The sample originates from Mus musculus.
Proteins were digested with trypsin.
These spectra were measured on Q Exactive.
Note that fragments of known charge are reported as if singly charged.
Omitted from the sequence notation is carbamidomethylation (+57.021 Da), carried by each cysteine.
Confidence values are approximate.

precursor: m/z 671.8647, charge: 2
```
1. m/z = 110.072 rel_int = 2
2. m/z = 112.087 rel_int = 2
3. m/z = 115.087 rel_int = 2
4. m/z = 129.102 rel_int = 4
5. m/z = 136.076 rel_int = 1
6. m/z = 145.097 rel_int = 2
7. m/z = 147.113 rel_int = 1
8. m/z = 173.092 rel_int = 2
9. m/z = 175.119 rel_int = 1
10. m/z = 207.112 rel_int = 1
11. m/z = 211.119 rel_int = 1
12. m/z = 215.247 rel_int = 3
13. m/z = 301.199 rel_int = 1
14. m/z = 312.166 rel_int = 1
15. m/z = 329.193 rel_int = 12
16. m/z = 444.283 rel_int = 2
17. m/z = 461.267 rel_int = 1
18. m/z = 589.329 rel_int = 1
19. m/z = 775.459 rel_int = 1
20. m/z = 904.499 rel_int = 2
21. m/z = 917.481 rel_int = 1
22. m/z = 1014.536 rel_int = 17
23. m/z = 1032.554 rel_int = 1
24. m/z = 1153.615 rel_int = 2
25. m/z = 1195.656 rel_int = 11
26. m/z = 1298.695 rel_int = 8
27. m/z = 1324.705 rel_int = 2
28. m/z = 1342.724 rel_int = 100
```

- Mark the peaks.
  y7 917.481; y8 +P 1014.536; b2 +TA 173.092; b3 +R 329.193; b8++ 461.267; b10++ +QQ 589.329; y9-NH3 1153.615; b3-NH3 312.166; b7-NH3 775.459; b8-NH3 904.499; b9-NH3 1032.554; a2 145.097; a3 301.199; precursor 1342.724; immonium R-NH3 112.087

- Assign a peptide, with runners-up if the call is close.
  TARPPLREQQF - firm, 99%

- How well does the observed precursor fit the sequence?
  Using the theoretical m/z of 671.8649, one obtains an error of -0.4 ppm.

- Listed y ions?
  y7 and y8.

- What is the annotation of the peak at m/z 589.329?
  m/z: 589.329 | Ion: b10++ | Description: the first 10 residues (TARPPLREQQ), charge 2+